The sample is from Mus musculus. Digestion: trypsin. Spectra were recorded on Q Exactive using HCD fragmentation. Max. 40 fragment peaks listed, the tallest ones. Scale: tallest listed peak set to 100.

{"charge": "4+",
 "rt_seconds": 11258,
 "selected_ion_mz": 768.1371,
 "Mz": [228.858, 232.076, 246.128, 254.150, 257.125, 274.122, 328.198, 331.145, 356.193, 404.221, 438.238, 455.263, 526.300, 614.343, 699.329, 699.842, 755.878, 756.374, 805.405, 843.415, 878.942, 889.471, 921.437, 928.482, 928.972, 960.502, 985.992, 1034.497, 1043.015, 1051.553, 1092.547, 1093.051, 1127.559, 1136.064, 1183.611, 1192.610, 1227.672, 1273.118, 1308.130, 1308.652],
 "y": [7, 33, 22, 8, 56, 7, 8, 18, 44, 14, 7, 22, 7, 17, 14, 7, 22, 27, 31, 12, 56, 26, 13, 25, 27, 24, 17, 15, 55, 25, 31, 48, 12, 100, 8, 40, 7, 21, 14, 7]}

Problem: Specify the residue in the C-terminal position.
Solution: K (lysine).

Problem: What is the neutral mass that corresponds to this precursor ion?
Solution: The calculation (m/z − 1.00728) × 4 returns 3068.519 Da.

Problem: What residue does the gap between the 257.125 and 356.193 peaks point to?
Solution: Gap of 99.068 observed, consistent with residue mass 99.068 for valine (V).

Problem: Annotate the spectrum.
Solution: 232.08 int. AC[Carbamidomethyl], 246.13 int. C[Carbamidomethyl]L-CO, 257.13 b3+, 274.12 int. C[Carbamidomethyl]L, 328.20 a4+, 331.15 int. VAC[Carbamidomethyl], 356.19 b4+, 404.22 y4+, 438.24 b5-NH3+, 455.26 b5+, 526.30 b6+, 699.33 y12++, 755.88 y13++, 756.37 y13++ isotope, 805.41 y14++, 878.94 y15++, 928.48 y16++, 985.99 y17++, 1034.50 y18-NH3++, 1043.02 y18++, 1092.55 y19++, 1093.05 y19++ isotope, 1127.56 y20-NH3++, 1136.06 y20++, 1183.61 y21-H2O++, 1192.61 y21++, 1308.13 y23++

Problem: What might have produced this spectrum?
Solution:
1. GAQVVAC[Carbamidomethyl]LSVNDVFVIEEWGRAHQAEGK (confidence 99%)

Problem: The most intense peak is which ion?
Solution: For m/z 1136.064, the assignment is y20++: the last 20 residues (SVNDVFVIEEWGRAHQAEGK), charge 2+.

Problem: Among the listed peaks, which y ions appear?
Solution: y4, y12, y13, y14, y15, y16, y17, y18, y19, y20, y21 and y23.

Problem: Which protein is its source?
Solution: Peroxiredoxin-5, mitochondrial (Prdx5, P99029), residues 115 to 142.

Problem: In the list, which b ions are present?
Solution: b3, b4, b5 and b6.